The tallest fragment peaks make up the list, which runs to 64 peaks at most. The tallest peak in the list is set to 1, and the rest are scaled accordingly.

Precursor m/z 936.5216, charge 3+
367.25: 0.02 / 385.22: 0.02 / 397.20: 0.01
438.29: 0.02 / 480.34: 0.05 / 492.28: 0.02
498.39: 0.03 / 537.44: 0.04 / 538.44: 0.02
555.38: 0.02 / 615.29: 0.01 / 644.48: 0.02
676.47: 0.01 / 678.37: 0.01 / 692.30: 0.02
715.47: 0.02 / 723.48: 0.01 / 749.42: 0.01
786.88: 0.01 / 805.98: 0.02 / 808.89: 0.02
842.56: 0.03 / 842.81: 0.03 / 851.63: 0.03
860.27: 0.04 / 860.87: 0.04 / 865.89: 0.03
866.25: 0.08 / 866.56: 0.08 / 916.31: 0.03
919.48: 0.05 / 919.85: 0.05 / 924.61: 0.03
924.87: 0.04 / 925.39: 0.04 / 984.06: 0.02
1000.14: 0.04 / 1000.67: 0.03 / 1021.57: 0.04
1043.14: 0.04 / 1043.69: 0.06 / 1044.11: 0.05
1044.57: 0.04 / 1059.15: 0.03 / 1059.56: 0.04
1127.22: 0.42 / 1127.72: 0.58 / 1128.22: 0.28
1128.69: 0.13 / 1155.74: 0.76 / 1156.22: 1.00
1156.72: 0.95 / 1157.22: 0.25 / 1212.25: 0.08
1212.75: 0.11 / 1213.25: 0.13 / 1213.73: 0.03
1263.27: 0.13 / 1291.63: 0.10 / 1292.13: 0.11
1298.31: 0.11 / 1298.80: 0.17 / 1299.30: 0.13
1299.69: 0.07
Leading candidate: IVATLGPASSEVEVIDRLIEAGVDVVR
Confidence: good
Also possible: n/a
Chemical formula: C123H211N33O41
Mass error: -0.4 ppm
Matched intensity: 24%
Cleavages seen: 5 of 26
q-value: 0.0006
Protein's organism: Acidithiobacillus caldus
Observed mass: 2806.543 Da
Ion assignments: {"367.25": "b4-18", "385.22": "b4", "480.34": "b5-18", "498.39": "b5", "537.44": "b6-18", "555.38": "b6", "723.48": "b8", "866.25": "y25^3+", "1043.14": "y19^2+", "1127.22": "y21^2+", "1155.74": "y22^2+", "1212.25": "y23^2+", "1298.31": "y25^2+"}

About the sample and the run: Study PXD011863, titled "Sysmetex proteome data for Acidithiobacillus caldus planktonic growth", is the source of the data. Species: Acidithiobacillus caldus. Recorded for this sample: material: planktonic cells. Protein cleavage by trypsin. Which instrument? LTQ Orbitrap Elite. Fragment m/z values are accurate only to about 0.5.